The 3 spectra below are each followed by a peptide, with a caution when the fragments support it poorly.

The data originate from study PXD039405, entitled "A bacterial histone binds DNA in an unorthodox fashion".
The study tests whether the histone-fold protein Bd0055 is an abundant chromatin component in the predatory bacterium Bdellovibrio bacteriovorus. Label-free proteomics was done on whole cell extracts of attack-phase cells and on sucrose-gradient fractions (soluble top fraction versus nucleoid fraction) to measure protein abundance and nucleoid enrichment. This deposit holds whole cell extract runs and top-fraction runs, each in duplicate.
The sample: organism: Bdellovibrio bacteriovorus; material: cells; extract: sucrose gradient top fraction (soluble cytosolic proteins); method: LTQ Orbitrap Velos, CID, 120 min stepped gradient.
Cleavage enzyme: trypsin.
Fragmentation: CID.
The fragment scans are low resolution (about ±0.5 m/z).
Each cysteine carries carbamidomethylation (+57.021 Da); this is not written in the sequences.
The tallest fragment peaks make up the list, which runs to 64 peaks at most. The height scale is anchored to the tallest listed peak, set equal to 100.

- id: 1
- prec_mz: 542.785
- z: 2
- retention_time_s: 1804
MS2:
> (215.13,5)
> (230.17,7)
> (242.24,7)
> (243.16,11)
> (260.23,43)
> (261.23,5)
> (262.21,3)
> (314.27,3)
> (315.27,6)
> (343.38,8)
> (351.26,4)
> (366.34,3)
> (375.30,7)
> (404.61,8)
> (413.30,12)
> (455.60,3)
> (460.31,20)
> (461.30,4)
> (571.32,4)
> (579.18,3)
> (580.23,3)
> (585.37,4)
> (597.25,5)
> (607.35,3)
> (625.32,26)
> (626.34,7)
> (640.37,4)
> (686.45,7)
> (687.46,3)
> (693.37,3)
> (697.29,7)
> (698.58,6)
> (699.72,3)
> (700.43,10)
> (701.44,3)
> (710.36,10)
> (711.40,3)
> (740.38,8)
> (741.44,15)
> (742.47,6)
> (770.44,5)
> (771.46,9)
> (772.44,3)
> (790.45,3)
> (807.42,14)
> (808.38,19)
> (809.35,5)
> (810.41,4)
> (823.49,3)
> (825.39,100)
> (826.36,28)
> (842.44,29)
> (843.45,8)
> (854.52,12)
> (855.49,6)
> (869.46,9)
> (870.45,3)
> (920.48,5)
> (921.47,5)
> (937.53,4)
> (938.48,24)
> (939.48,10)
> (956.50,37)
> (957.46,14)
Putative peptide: KSEDHIDLK
ID confidence: 0.99
Lower-ranked matches: none
Peak labels: 242.24 = y2-H2O, 243.16 = y2-NH3, 260.23 = y2, 375.30 = y3, 413.30 = b7^2+, 460.31 = b4, 461.30 = b4 isotope, 579.18 = b5-H2O, 597.25 = b5, 607.35 = y5-H2O, 625.32 = y5, 626.34 = y5 isotope, 693.37 = b6-NH3, 710.36 = b6, 711.40 = b6 isotope, 740.38 = y6, 807.42 = b7-H2O, 808.38 = b7-NH3, 809.35 = b7-NH3 isotope, 825.39 = b7, 826.36 = b7 isotope, 869.46 = y7, 870.45 = y7 isotope, 920.48 = b8-H2O, 938.48 = b8, 956.50 = y8, 957.46 = y8 isotope

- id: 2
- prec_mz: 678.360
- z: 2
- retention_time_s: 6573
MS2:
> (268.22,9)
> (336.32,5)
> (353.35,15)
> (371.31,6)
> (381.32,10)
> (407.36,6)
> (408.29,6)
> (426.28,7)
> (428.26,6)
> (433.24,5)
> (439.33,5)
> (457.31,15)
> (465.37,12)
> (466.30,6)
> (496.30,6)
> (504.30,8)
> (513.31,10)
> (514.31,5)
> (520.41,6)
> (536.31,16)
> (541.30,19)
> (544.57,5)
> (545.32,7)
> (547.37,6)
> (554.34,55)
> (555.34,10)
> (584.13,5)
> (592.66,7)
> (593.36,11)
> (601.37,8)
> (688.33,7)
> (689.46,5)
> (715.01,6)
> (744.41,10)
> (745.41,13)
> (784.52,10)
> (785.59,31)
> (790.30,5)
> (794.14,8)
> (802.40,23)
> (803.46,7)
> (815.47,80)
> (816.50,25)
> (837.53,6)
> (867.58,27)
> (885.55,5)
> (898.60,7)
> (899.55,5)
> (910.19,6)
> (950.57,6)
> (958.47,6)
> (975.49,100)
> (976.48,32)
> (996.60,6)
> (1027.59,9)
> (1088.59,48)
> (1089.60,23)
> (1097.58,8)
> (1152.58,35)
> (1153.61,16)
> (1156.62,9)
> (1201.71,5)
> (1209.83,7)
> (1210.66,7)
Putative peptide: GPILCFGGPPGVGK
ID confidence: 0.99
Lower-ranked matches: none
Peak labels: 268.22 = b3, 353.35 = a4, 381.32 = b4, 408.29 = y9^2+, 439.33 = y5-H2O, 457.31 = y5, 513.31 = a5, 536.31 = y6-H2O, 541.30 = b5, 554.34 = y6, 555.34 = y6 isotope, 593.36 = y7-H2O, 601.37 = y12^2+, 688.33 = b6, 745.41 = b7, 802.40 = b8, 803.46 = b8 isotope, 815.47 = y9, 816.50 = y9 isotope, 958.47 = y10-NH3, 975.49 = y10, 976.48 = y10 isotope, 996.60 = b10, 1088.59 = y11, 1089.60 = y11 isotope, 1152.58 = b12, 1153.61 = b12 isotope, 1201.71 = y12

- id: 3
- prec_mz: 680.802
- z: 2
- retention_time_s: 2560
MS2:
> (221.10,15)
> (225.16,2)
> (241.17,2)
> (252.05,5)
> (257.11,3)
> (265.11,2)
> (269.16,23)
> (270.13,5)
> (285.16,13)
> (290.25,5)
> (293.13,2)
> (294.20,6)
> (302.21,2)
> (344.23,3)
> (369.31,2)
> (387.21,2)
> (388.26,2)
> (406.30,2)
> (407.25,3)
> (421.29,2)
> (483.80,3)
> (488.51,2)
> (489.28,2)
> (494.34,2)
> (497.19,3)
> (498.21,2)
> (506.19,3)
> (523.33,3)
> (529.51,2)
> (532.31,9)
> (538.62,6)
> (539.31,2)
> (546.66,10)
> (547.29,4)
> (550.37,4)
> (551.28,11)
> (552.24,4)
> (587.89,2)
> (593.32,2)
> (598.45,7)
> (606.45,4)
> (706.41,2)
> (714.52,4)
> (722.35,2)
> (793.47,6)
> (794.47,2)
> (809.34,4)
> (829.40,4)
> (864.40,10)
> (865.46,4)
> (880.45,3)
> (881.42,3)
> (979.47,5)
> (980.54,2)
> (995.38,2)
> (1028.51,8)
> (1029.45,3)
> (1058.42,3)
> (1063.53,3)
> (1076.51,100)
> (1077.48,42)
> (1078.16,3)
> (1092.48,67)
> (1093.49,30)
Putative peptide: M[Oxidation]HPDASEATMVR
ID confidence: 0.80
Lower-ranked matches: MHPDASEATM[Oxidation]VR 0.20
Same sequence; the site is what is uncertain.
Peak labels under the best match: 285.16 = b2, 387.21 = y3-H2O, 489.28 = y4-NH3, 497.19 = b4, 506.19 = y4, 550.37 = b5-H2O, 551.28 = b5-NH3, 552.24 = b5-NH3 isotope, 706.41 = y6, 793.47 = y7, 794.47 = y7 isotope, 864.40 = y8, 865.46 = y8 isotope, 979.47 = y9, 980.54 = y9 isotope, 1058.42 = y10-H2O, 1076.51 = y10, 1077.48 = y10 isotope